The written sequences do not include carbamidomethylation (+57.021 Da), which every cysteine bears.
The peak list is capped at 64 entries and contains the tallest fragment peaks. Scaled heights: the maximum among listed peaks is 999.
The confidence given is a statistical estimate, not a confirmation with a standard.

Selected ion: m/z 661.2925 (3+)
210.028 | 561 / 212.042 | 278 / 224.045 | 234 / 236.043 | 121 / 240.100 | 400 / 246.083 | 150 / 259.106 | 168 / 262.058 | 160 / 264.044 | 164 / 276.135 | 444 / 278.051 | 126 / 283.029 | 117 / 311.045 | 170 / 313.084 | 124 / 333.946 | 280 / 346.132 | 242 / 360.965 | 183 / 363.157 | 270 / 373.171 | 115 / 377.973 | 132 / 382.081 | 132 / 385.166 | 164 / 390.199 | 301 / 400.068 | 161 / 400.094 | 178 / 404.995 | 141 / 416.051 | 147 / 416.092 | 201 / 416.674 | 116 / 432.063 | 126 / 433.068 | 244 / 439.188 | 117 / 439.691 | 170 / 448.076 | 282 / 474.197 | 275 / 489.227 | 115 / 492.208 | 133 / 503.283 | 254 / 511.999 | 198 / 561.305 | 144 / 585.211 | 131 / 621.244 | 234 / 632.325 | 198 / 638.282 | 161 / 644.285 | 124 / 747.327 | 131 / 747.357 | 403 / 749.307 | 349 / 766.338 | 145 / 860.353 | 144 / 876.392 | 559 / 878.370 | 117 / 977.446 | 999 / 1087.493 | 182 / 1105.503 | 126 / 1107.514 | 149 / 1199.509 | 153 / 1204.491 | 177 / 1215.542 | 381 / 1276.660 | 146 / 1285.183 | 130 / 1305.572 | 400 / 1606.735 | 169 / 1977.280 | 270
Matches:
1) FQSEEQQQTEDELQDK, probability 99%
Modifications: none
Error: +0.4 ppm
Cleavages seen: 11 of 15
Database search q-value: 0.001
Taxon: Bos taurus
Order not fixed by the main ion series: F1-Q2, S3-E4, Q14-K16
Marked peaks: 259.106 [b2-NH3] | 276.135 [b2] | 373.171 [y3-NH3] | 390.199 [y3] | 474.197 [b4-H2O] | 489.227 [y8++] | 492.208 [b4] | 503.283 [y4] | 621.244 [b5] | 632.325 [y5] | 747.357 [y6] | 749.307 [b6] | 860.353 [b7-NH3] | 876.392 [y7] | 977.446 [y8] | 1087.493 [y9-H2O] | 1105.503 [y9] | 1215.542 [y10-H2O]

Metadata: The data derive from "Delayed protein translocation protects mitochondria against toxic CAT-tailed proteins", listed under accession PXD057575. Sample species: Saccharomyces cerevisiae. Experimental condition: material: cells; treatment: GFP-Trap pull-down of NS-mtGFP; medium: SLac-Ura with 0.5% galactose; time: 20 h growth; extract: on-bead tryptic digest. Digested with trypsin. MS used: impact II. Processing: isotope clusters collapsed and converted to charge 1; other peaks left as measured.